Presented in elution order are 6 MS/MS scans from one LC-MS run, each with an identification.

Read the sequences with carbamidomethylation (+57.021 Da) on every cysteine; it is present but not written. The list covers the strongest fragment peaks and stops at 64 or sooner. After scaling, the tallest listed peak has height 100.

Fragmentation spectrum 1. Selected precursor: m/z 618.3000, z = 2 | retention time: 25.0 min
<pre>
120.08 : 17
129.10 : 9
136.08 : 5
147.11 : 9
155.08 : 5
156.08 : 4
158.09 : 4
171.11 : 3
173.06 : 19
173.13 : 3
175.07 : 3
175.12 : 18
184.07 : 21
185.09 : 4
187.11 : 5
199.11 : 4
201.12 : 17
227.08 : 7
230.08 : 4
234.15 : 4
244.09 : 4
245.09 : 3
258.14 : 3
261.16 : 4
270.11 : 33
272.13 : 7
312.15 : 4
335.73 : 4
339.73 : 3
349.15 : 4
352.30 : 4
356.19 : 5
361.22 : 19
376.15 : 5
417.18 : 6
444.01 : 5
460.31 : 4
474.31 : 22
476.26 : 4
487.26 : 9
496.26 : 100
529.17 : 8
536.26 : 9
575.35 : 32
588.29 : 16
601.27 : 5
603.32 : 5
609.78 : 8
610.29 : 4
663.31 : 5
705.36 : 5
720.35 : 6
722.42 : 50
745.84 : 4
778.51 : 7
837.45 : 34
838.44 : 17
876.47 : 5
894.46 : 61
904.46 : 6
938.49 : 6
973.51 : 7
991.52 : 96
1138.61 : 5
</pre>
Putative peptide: (carb)-SNPGDFTLSVR - 90%
Theoretical neutral mass: 1234.5942 Da | Source protein: Tyrosine-protein phosphatase non-receptor type 11 (PTPN11, Q06124) | Order taken from the database: S1-N2, S9-V10
Ion assignments:
y1+ +R	175.12
y3+ +SV	361.22
y4+ +L	474.31
y5+ +T	575.35
y6+ +F	722.42
y7+ +D	837.45
y8+ +G	894.46
y9+ +P	991.52
y9++	496.26
b2+ +(carb)-SN	245.09
y1-NH3+	158.09
y8-H2O+	876.47
y9-H2O+	973.51
y9-H2O++	487.26
b2-H2O+	227.08
parent-NH3++	609.78
internal PG	155.08
internal GD	173.06
internal LS-CO	173.13
internal SV	187.11
internal LS	201.12
internal PGD	270.11
internal PGDF	417.18
Imm-F	120.08

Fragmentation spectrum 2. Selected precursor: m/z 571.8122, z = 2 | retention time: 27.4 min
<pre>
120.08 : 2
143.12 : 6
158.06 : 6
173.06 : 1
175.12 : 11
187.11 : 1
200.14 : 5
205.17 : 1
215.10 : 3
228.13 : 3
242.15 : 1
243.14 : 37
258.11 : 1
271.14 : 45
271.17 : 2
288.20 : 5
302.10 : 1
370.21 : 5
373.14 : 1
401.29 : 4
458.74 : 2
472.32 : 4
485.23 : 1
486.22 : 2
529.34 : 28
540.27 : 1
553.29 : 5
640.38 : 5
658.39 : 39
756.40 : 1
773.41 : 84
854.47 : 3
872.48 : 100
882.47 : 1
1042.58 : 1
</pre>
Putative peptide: (carb)-GGIVDEGALLR - 99%
Theoretical neutral mass: 1141.6091 Da | Source protein: D-3-phosphoglycerate dehydrogenase (PHGDH, O43175) | Order taken from the database: G1-G2
Ion assignments:
y1+ +R	175.12
y2+ +L	288.20
y3+ +L	401.29
y4+ +A	472.32
y5+ +G	529.34
y6+ +E	658.39
y7+ +D	773.41
y8+ +V	872.48
b2+ +(carb)-GG	158.06
b3+ +I	271.14
b4+ +V	370.21
b5+ +D	485.23
y2-NH3+	271.17
y6-H2O+	640.38
y8-H2O+	854.47
a3+	243.14
internal VD-CO	187.11
internal VD	215.10
internal GAL	242.15
internal EGA	258.11
internal DEG	302.10
internal DEGA	373.14

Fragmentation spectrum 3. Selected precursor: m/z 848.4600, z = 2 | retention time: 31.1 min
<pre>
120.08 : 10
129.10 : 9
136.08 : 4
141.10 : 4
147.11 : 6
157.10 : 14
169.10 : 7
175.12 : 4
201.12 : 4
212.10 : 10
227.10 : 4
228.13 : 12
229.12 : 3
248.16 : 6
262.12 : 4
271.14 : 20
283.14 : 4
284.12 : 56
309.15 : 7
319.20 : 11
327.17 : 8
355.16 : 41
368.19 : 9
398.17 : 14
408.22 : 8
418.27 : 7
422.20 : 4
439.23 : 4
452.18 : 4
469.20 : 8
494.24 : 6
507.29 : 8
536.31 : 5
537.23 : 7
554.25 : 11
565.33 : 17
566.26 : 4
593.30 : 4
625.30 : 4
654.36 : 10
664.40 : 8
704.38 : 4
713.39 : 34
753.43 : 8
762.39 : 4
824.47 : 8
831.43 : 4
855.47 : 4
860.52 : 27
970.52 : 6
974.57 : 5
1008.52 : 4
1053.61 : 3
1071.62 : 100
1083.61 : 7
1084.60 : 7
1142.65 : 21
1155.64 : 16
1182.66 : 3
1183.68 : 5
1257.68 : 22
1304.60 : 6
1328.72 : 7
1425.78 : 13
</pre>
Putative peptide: (carb)-LNPADAPNPVVFVATK - 99%
Theoretical neutral mass: 1694.8992 Da | Source protein: Metastasis-associated protein MTA2 (MTA2, O94776) | Order taken from the database: P9-V10
Ion assignments:
y1+ +K	147.11
y2+ +T	248.16
y3+ +A	319.20
y4+ +V	418.27
y5+ +F	565.33
y6+ +V	664.40
y8+ +PV	860.52
y9+ +N	974.57
y10+ +P	1071.62
y10++	536.31
y11+ +A	1142.65
y12+ +D	1257.68
y13+ +A	1328.72
y14+ +P	1425.78
y14++	713.39
b1+ +(carb)-L	157.10
b2+ +N	271.14
b3+ +P	368.19
b4+ +A	439.23
b5+ +D	554.25
b6+ +A	625.30
y10-H2O+	1053.61
y14-H2O++	704.38
b4-NH3+	422.20
b5-NH3+	537.23
a1+	129.10
internal PA-CO	141.10
internal PA	169.10
internal NP	212.10
internal NPA	283.14
internal PAD	284.12
internal PNP	309.15
internal PADA	355.16
internal NPAD	398.17
internal PNPV	408.22
internal PNPVV	507.29
internal PADAPN	566.26
internal PNPVVF	654.36
Imm-F	120.08

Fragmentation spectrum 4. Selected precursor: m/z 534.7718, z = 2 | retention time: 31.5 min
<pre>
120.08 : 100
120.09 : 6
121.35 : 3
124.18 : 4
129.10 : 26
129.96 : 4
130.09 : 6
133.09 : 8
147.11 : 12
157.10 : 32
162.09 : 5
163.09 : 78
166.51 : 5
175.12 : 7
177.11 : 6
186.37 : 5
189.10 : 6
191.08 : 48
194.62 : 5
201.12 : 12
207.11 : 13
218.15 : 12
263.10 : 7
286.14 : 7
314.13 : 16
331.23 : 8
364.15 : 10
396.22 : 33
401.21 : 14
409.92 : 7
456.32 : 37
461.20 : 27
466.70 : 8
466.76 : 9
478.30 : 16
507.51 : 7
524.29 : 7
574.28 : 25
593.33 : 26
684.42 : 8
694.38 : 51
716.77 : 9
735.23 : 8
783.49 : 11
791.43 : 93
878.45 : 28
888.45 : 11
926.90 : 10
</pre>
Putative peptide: (carb)-FSPTDFLAK - 99%
Theoretical neutral mass: 1067.5288 Da | Source protein: Leucine-rich PPR motif-containing protein, mitochondrial (LRPPRC, P42704) | Order taken from the database: none
Ion assignments:
y1+ +K	147.11
y2+ +A	218.15
y3+ +L	331.23
y4+ +F	478.30
y5+ +D	593.33
y6+ +T	694.38
y7+ +P	791.43
y7++	396.22
y8+ +S	878.45
b1+ +(carb)-F	191.08
y1-H2O+	129.10
y1-NH3+	130.09
y2-NH3+	201.12
a1+	163.09
internal DF	263.10
internal SPT	286.14
internal PTD	314.13
internal TDF	364.15
internal PTDF	461.20
internal PTDFL	574.28
Imm-F	120.08

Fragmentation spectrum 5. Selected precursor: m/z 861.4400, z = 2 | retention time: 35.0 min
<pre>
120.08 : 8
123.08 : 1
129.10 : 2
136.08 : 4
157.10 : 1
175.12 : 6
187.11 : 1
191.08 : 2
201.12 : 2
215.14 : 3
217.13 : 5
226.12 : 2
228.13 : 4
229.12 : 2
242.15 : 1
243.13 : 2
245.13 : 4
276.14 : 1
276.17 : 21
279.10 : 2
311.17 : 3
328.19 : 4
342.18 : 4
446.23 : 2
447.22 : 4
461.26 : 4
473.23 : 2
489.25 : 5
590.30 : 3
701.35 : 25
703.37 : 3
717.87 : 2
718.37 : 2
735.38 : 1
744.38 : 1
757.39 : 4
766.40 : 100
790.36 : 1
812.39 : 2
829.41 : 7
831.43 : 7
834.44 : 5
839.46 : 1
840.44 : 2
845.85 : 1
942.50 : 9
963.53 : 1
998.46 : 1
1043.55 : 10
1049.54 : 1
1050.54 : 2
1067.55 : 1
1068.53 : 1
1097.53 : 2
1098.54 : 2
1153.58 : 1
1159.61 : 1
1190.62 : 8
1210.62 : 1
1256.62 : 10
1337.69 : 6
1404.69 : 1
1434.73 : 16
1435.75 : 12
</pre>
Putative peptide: (carb)-FPPFFTLQPNVDTR - 99%
Theoretical neutral mass: 1720.8573 Da | Source protein: Vacuolar protein-sorting-associated protein 25 (VPS25, Q9BRG1) | Order taken from the database: P9-D12
Ion assignments:
y1+ +R	175.12
y2+ +T	276.17
y6+	701.35
y7+ +Q	829.41
y8+ +L	942.50
y9+ +T	1043.55
y10+ +F	1190.62
y11+ +F	1337.69
y12+ +P	1434.73
y12++	717.87
y13++ +P	766.40
b1+ +(carb)-F	191.08
y4-NH3+	473.23
y7-NH3+	812.39
y13-H2O++	757.39
internal TL	215.14
internal PF-CO	217.13
internal QP	226.12
internal LQ	242.15
internal PF	245.13
internal PNV	311.17
internal PPF	342.18
internal PPFF	489.25
internal PPFFT	590.30
Imm-F	120.08
y12++ M+1	718.37

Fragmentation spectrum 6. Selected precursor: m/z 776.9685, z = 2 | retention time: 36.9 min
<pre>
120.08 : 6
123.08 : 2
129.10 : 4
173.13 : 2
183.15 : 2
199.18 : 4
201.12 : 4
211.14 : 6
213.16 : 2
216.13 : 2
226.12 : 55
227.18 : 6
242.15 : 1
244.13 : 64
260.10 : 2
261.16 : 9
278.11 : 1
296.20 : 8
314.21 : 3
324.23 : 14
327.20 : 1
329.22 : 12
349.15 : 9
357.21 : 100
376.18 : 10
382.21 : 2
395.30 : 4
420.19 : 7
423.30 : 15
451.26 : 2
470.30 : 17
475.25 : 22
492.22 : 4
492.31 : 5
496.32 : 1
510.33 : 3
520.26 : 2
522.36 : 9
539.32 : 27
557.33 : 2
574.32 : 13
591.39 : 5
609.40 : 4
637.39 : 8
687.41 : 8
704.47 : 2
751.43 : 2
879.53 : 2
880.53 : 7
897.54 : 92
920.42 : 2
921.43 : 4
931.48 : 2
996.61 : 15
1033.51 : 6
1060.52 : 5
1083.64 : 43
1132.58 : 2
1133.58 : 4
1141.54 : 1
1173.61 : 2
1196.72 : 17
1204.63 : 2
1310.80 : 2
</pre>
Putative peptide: (carb)-SILLSVPLLVVDNK - 99%
Theoretical neutral mass: 1551.9236 Da | Source protein: Coatomer subunit alpha (COPA, P53621) | Order taken from the database: S1-I2, P7-L8, N13-K14
Ion assignments:
y2+ +NK	261.16
y3+ +D	376.18
y4+ +V	475.25
y5+ +V	574.32
y6+ +L	687.41
y8+ +PL	897.54
y9+ +V	996.61
y10+ +S	1083.64
y11+ +L	1196.72
b2+ +(carb)-SI	244.13
b3+ +L	357.21
b4+ +L	470.30
b5+ +S	557.33
y1-H2O+	129.10
y8-H2O+	879.53
b2-H2O+	226.12
b5-H2O+	539.32
a2+	216.13
a3+	329.22
internal LS-CO	173.13
internal PL-CO	183.15
internal IL-CO	199.18
internal LS	201.12
internal PL	211.14
internal LV	213.16
internal IL	227.18
internal LLS-H2O	296.20
internal LLS	314.21
internal PLL	324.23
internal VPLL	423.30
internal PLLVV	522.36
internal PLLVVD	637.39

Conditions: The origin of the sample is Homo sapiens. Conditions of this sample: run type: fraction series; strain: HEK293; material: cells; fraction: 03. The peptides result from digestion with trypsin. Fragmented by HCD.